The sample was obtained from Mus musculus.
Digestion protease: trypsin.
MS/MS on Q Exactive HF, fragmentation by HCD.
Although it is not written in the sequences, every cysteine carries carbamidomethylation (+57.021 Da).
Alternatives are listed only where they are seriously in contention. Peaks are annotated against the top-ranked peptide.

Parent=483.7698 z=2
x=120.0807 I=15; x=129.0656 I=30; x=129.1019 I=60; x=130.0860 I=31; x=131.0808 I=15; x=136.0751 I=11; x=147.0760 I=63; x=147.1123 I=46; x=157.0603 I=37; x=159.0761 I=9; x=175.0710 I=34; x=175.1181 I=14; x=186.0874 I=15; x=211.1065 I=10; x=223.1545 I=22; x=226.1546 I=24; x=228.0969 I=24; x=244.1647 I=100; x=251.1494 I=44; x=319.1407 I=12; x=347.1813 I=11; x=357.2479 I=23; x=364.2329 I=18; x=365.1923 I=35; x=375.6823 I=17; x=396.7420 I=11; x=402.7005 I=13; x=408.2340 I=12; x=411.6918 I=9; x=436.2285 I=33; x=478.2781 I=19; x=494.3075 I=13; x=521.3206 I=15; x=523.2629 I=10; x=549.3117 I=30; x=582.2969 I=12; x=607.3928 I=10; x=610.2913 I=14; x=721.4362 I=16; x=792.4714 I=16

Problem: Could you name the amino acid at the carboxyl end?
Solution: K, lysine.

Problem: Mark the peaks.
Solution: 147.1123 [y1 +K], 244.1647 [y2 +P], 357.2479 [y3 +L], 494.3075 [y4 +H], 610.2913 [b5], 129.1019 [y1-H2O], 130.0860 [y1-NH3], 226.1546 [y2-H2O], 582.2969 [a5]

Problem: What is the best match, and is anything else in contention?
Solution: {"EQKSHLPK": "98%"}

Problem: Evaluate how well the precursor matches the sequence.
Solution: From the calculated m/z, 483.7720, an error of -4.5 ppm follows.

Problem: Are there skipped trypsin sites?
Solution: Uncut after K3; total 1.

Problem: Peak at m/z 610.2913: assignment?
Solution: m/z: 610.2913 | Ion: b5 | Description: the first 5 residues (EQKSH), charge 1+

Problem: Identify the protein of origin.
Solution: Kinesin family member 4, pseudogene (Kif4-ps, A0ABJ3HNY4), residues 997 to 1004.